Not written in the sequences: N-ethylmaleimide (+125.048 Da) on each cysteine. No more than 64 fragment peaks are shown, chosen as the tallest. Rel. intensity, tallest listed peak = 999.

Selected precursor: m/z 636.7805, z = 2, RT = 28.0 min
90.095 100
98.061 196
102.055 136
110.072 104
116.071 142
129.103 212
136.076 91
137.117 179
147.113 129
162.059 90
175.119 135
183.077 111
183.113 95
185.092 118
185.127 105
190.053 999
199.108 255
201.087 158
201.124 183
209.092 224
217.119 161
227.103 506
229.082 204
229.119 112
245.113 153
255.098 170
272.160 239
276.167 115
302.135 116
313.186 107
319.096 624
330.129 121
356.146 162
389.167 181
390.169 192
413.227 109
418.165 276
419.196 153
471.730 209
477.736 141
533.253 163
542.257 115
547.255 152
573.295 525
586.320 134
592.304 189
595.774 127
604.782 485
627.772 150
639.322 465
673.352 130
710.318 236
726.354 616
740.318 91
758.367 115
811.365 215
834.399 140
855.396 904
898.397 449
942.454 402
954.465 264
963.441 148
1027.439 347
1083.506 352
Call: (ac)-M(ox)EVESPEHTR
Probability: 99%
Formula: C51H81N15O21S
Precursor mass error: +1.0 ppm
Backbone bonds with an ion: 8 of 9
Residues whose order the peaks leave open: P6-E7
Labelled peaks:
90.095 100 ?
98.061 196 ?
102.055 136 imm E
110.072 104 imm H
116.071 142 ?
129.103 212 ?
136.076 91 ?
137.117 179 ?
147.113 129 ?
162.059 90 a1
175.119 135 y1
183.077 111 ?
183.113 95 ?
185.092 118 internal-SP
185.127 105 ?
190.053 999 b1
199.108 255 internal-PE-28
201.087 158 ?
201.124 183 internal-EV-28
209.092 224 internal-PE-18
217.119 161 ?
227.103 506 internal-PE
229.082 204 ?
229.119 112 internal-EV
245.113 153 ?
255.098 170 b2-64
272.160 239 ?
276.167 115 y2
302.135 116 ?
313.186 107 ?
319.096 624 b2
330.129 121 ?
356.146 162 ?
389.167 181 ?
390.169 192 a3
413.227 109 y3
418.165 276 b3
419.196 153 y7-18^2+
471.730 209 ?
477.736 141 y8^2+
533.253 163 y9-18^2+
542.257 115 y9^2+
547.255 152 ?
573.295 525 ?
586.320 134 ?
592.304 189 ?
595.774 127 ?
604.782 485 p-64^2+
627.772 150 p-18^2+
639.322 465 y5
673.352 130 ?
710.318 236 ?
726.354 616 y6
740.318 91 ?
758.367 115 ?
811.365 215 ?
834.399 140 ?
855.396 904 y7
898.397 449 ?
942.454 402 ?
954.465 264 y8
963.441 148 ?
1027.439 347 ?
1083.506 352 y9

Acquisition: The sample under study is from Drosophila melanogaster. Protease used: trypsin. Peptides were fragmented with HCD and the spectra were recorded on Q Exactive Plus.